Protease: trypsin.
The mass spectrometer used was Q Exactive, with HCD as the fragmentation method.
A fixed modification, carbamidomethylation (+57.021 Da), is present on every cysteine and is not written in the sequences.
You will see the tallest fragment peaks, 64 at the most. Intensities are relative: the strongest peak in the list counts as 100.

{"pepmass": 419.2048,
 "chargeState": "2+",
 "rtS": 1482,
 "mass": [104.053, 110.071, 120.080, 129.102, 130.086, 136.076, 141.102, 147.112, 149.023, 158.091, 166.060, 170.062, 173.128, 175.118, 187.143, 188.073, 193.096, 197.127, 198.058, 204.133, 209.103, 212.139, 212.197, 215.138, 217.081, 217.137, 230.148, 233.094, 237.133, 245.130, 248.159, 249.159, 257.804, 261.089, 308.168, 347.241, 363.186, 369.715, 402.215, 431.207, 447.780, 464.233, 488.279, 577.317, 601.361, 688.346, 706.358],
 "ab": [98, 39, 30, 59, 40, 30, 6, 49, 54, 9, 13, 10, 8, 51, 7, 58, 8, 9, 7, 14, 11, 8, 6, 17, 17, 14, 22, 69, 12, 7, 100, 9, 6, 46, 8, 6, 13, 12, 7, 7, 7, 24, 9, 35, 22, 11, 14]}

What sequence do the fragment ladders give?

The precursor at m/z 419.2048 with charge 2+ has a neutral mass of 836.395 Da.

Starting from water plus a proton (19.018), the y series reads from the C-terminus:
y1 147.112: +128.094 = K
y2 248.159: +101.047 = T
y3 363.186: +115.027 = D
y4 464.233: +101.047 = T
y5 577.317: +113.084 = L/I
y6 706.358: +129.041 = E
Step from the final y ion to the whole peptide (MH+): 131.04 = M

The match is the peptide MELTDTK. Its calculated mass is 836.395 Da. The masses do not tell L from I, so that choice is not read from the ladders.

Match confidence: 99%
Assigned peaks: 104.053: imm(M), 129.102: y1-18, 130.086: y1-17, 147.112: y1, 187.143: LT-28 internal, 197.127: LT-18 internal, 215.138: LT internal, 217.081: TD internal, 230.148: y2-18, 233.094: a2, 248.159: y2, 261.089: b2, 363.186: y3, 464.233: y4, 577.317: y5, 688.346: y6-18, 706.358: y6